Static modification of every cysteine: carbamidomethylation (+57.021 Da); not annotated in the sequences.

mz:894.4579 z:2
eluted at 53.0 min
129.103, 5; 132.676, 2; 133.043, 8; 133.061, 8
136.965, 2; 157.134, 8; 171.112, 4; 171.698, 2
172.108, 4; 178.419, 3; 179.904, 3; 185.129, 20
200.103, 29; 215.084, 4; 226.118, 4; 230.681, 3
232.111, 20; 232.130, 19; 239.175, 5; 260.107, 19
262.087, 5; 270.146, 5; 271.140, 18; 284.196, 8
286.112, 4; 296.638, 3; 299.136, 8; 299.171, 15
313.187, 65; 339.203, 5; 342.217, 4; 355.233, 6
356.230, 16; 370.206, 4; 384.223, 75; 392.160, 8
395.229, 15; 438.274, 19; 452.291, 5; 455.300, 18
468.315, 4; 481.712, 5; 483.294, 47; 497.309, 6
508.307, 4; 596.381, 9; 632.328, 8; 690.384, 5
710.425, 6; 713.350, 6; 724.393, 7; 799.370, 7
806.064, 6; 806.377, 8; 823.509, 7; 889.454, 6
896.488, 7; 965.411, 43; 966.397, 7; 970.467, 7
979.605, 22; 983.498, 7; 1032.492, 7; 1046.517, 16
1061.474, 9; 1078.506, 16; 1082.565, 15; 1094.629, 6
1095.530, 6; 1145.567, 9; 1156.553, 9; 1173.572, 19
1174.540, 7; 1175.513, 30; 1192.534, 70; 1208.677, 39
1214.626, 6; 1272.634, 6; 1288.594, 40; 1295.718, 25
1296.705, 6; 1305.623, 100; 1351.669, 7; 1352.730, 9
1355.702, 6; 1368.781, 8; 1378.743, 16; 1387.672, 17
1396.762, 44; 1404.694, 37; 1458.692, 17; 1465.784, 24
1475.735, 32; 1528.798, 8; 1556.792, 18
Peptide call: LAQAVLNLRNDSTCVN - 0.99
Calculated mass: 1786.8996 Da | Explained intensity: 74% | Bonds covered: 13 of 15 | From protein: Zinc finger and BTB domain-containing protein 26 (ZBTB26, Q9HCK0) | Protein's organism: Homo sapiens | Observed mass: 1786.901 Da
Marked peaks:
* 133.061 = y1+
* 232.130 = y2+
* 392.160 = y3+
* 965.411 = y8+
* 1078.506 = y9+
* 1192.534 = y10+
* 1305.623 = y11+
* 1404.694 = y12+
* 1475.735 = y13+
* 185.129 = b2+
* 313.187 = b3+
* 384.223 = b4+
* 483.294 = b5+
* 596.381 = b6+
* 710.425 = b7+
* 823.509 = b8+
* 979.605 = b9+
* 1208.677 = b11+
* 1295.718 = b12+
* 1396.762 = b13+
* 1556.792 = b14+
* 1061.474 = y9-NH3+
* 1174.540 = y10-H2O+
* 1175.513 = y10-NH3+
* 1288.594 = y11-NH3+
* 1387.672 = y12-NH3+
* 1458.692 = y13-NH3+
* 1378.743 = b13-H2O+
* 157.134 = a2+
* 356.230 = a4+
* 455.300 = a5+
* 1528.798 = a14+
* 171.112 = internal AV
* 172.108 = internal AQ-CO
* 200.103 = internal AQ
* 232.111 = internal CV-CO
* 260.107 = internal CV
* 262.087 = internal TC
* 271.140 = internal AQA
* 284.196 = internal AVL
* 299.171 = internal QAV
* 133.043 = C(cam) immonium

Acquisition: Sample organism: Homo sapiens. Sample conditions: strain: U2OS; treatment: untreated; time: 0 h; extract: His10-SUMO-2 conjugate purification (denaturing). Fragmentation | HCD.